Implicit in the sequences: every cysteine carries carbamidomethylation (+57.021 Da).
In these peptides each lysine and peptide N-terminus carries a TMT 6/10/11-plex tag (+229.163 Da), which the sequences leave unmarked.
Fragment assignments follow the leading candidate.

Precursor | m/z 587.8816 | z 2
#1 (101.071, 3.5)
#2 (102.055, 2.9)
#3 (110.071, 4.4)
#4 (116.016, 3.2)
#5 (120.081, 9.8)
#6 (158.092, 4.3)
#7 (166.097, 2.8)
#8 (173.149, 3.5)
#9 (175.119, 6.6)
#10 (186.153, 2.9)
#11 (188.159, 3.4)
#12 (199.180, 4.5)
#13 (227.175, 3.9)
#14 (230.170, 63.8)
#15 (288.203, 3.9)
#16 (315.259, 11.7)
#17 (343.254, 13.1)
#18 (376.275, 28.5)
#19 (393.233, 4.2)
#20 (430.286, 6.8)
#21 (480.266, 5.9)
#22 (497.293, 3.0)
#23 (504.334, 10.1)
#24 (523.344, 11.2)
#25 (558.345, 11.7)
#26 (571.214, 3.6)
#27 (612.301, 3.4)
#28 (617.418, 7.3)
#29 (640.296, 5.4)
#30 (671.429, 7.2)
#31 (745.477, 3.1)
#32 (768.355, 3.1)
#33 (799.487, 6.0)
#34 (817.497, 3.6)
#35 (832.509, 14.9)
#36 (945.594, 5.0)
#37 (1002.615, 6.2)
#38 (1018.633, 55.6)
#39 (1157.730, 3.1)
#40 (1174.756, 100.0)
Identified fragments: {"376.28": "y1 +K", "504.33": "y2 +Q", "617.42": "y3 +L", "745.48": "y5 +GA", "832.51": "y6 +S", "343.25": "b1 +L", "430.29": "b2 +S", "558.35": "b4 +GA", "671.43": "b5 +L", "799.49": "b6 +Q", "315.26": "a1", "1174.76": "precursor", "101.07": "imm Q", "230.17": "whole tag"}
Call: LSGALQK
Assignment confidence: probable, 95%
Modified residues: only the fixed ones
Monoisotopic mass: 1173.7487 Da
Error: -0.0 ppm
Intensity explained: 63%
Bond coverage: 5 of 6
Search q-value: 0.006
From protein: Small G protein signaling modulator 3 (SGSM3, Q96HU1)
Order not shown by the fragments: G3-A4

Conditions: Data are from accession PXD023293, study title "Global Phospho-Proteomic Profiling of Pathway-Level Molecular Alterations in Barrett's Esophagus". The material is from Homo sapiens. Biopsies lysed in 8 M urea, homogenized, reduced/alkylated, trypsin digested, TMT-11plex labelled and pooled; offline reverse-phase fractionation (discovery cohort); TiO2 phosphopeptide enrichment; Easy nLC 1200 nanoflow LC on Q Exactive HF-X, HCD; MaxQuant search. Conditions of this sample: material: esophageal biopsy; multiplexed: Barrett's esophagus, paired adjacent normal and non-Barrett's control biopsies. Digested with trypsin. Data acquired on Q Exactive HF-X. Peaks come from MaxQuant's processed lists, in which most multiply charged fragments are given as 1+.